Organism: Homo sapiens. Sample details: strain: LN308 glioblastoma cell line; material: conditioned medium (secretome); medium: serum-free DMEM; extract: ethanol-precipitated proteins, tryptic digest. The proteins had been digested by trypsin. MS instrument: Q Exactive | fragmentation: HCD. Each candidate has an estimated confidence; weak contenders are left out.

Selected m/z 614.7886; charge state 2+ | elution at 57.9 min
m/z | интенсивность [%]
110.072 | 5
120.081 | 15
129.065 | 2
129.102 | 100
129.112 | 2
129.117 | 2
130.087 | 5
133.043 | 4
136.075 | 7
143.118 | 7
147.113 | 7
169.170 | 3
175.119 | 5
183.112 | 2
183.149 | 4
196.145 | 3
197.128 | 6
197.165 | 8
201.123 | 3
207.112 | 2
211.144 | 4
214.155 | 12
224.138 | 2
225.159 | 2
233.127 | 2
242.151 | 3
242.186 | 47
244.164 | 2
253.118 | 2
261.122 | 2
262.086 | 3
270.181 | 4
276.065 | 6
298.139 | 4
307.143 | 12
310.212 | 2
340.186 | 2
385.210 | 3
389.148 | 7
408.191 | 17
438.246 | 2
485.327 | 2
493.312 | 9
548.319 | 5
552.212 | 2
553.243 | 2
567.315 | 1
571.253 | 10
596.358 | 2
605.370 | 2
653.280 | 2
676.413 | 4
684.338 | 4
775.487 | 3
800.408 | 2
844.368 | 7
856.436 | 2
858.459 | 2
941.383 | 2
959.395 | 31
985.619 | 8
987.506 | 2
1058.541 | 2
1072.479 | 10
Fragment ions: [(147.113, "y1 +K"), (307.143, "y2 +C(+57.02)"), (408.191, "y3 +T"), (571.253, "y4 +Y"), (684.338, "y5 +L"), (844.368, "y6 +C(+57.02)"), (959.395, "y7 +D"), (1072.479, "y8 +I"), (270.181, "b2 +(+57.02)-VI"), (385.210, "b3 +D"), (130.087, "y1-NH3"), (553.243, "y4-H2O"), (941.383, "y7-H2O"), (129.102, "a1"), (242.186, "a2"), (262.086, "internal-TC(+57.02)"), (276.065, "internal-DC(+57.02)"), (389.148, "internal-IDC(+57.02)"), (552.212, "internal-DC(+57.02)LY"), (133.043, "imm C(cam)"), (136.075, "imm Y")]
Rank 1: (+57.02)-VIDC(+57.02)LYTC(+57.02)K (confidence 85%)
Mods: carbamidomethylation on the N-terminus, carbamidomethylation on C4 and carbamidomethylation on C8 | Formula: C52H85N13O17S2 | Precursor mass error: -0.1 ppm | Share of listed intensity explained: 65% | Cleavages seen: 8 of 8 | Source protein: Calsyntenin-1 (CLSTN1, O94985) | Location: 554-562 | Protein's organism: Homo sapiens